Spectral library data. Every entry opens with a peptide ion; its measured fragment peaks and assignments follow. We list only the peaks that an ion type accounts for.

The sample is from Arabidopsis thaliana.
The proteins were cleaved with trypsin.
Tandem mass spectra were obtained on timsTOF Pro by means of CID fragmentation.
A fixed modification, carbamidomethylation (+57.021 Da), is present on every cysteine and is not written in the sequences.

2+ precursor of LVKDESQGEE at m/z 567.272
(316.121, 14) = y3-H2O
(456.288, 10) = b4
(549.219, 12) = y5
(585.331, 36) = b5
(782.420, 16) = b7-H2O
(800.428, 48) = b7
(839.428, 20) = b8-H2O
(857.446, 48) = b8
(904.371, 25) = y8-NH3
(921.393, 100) = y8
(958.496, 11) = a9
(986.487, 23) = b9
(1020.453, 21) = y9
Confidence: confident